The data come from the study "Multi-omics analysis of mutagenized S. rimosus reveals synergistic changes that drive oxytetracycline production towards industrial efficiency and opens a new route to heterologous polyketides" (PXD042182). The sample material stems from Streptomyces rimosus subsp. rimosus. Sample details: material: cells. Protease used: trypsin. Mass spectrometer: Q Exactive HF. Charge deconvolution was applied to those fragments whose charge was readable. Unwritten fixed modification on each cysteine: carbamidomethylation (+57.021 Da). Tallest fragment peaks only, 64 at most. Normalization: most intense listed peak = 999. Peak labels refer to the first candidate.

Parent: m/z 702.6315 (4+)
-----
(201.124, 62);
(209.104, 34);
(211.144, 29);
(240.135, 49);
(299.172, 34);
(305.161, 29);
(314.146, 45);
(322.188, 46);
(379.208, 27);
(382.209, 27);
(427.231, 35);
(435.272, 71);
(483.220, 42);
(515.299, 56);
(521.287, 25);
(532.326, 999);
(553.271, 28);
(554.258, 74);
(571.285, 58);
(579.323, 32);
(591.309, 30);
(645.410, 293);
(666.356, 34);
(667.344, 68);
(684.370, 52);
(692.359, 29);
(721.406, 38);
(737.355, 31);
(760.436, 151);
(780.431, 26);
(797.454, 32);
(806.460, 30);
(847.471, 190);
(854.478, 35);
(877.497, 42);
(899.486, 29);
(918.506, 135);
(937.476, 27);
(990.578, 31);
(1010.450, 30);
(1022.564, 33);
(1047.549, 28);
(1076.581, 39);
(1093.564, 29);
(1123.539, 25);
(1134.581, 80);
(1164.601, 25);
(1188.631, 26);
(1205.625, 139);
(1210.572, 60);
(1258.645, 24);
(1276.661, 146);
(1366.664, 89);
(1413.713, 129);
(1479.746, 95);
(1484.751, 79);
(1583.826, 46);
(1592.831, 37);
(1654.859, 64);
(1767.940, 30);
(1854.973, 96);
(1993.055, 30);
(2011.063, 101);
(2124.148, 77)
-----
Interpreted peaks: 322.188 (y2) | 435.272 (y3) | 532.326 (y4) | 645.410 (y5) | 760.436 (y6) | 847.471 (y7) | 918.506 (y8) | 1047.549 (y9) | 1134.581 (y10) | 1205.625 (y11) | 1276.661 (y12) | 1413.713 (y13) | 1484.751 (y14) | 1583.826 (y15) | 1654.859 (y16) | 1767.940 (y17) | 1854.973 (y18) | 2011.063 (y20) | 2124.148 (y21) | 571.285 (b7) | 684.370 (b8) | 797.454 (b9) | 854.478 (b10) | 305.161 (y2-NH3) | 515.299 (y4-NH3) | 1258.645 (y12-H2O) | 1993.055 (y20-H2O) | 240.135 (b3-H2O) | 483.220 (b6-NH3) | 553.271 (b7-H2O) | 554.258 (b7-NH3) | 666.356 (b8-H2O) | 667.344 (b8-NH3) | 780.431 (b9-NH3) | 1022.564 (b12-H2O) | 201.124 (int SL) | 209.104 (int AH) | 211.144 (int LP) | 299.172 (int NAI) | 314.146 (int GANA) | 379.208 (int AVAH)
Match: GSLGANAILGVSLAVAHAASEASDLPLFR
How sure: 0.99
Mods: none; Calculated monoisotopic mass: 2806.4977 Da; Mass error: -0.3 ppm; Matched intensity: 81%; Backbone bonds with an ion: 21 of 28; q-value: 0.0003; Source protein: Enolase (eno2, A0ABY3Z4Z2); Protein positions: 104-132; Protein's organism: Streptomyces rimosus; Order taken from the database: G1-A7, F28-R29